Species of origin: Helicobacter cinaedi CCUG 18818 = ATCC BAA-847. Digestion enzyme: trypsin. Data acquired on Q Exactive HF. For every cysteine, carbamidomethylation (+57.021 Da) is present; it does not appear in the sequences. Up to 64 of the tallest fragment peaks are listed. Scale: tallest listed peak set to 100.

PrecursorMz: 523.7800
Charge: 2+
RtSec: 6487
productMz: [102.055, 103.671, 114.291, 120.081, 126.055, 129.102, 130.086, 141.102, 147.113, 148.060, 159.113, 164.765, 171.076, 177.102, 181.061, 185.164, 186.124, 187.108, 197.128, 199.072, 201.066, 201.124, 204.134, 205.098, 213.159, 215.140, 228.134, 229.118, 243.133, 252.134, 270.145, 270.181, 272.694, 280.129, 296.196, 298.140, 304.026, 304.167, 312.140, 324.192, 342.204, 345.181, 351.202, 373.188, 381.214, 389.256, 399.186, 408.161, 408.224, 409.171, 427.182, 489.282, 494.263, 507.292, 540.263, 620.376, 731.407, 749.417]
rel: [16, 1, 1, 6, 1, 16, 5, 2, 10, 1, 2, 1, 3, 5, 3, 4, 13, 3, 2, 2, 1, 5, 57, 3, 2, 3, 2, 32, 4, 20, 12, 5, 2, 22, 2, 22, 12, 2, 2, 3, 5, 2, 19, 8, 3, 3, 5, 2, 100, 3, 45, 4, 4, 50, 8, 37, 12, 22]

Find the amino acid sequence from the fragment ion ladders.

From precursor m/z 523.7800 and charge 2+, the neutral mass comes to 1045.545 Da.

y ions in order from the C-terminus, measured from water plus a proton (19.018):
y1 147.113: +128.095 = K
y2 204.134: +57.021 = G
y3 351.202: +147.068 = F
y4 408.224: +57.022 = G
y5 507.292: +99.068 = V
y6 620.376: +113.084 = L/I
y7 749.417: +129.041 = E
MH+ minus the last y ion: 297.14 = unidentified residues

b ions, from the N-terminus, starting at a proton (1.007):
b ion 199.072: +198.065 = unidentified residues
b ion 298.140: +99.068 = V
b ion 427.182: +129.042 = E
b ion 540.263: +113.081 = L/I

Together the steps give {198.065}VELVGFGK, with each open stretch written as its mass. L = Leu or Ile.

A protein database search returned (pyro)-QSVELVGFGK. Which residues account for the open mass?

(pyro)-QS weighs 198.064, for the gap of 198.065.
The peptide's calculated mass is 1045.544 Da.

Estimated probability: 0.99
What each peak is: 147.11 [y1] | 204.13 [y2] | 351.20 [y3] | 408.22 [y4] | 507.29 [y5] | 620.38 [y6] | 749.42 [y7] | 199.07 [b2] | 298.14 [b3] | 427.18 [b4] | 540.26 [b5] | 129.10 [y1-18] | 130.09 [y1-17] | 186.12 [y2-18] | 187.11 [y2-17] | 731.41 [y7-18] | 181.06 [b2-18] | 280.13 [b3-18] | 409.17 [b4-18] | 171.08 [a2] | 270.15 [a3] | 399.19 [a4] | 177.10 [GF-28 internal] | 185.16 [LV-28 internal] | 201.12 [VE-28 internal] | 205.10 [GF internal] | 213.16 [LV internal] | 215.14 [EL-28 internal] | 229.12 [VE internal] | 243.13 [EL internal] | 270.18 [LVG internal] | 304.17 [VGF internal] | 324.19 [VEL-18 internal] | 342.20 [VEL internal] | 102.06 [immonium E] | 120.08 [immonium F]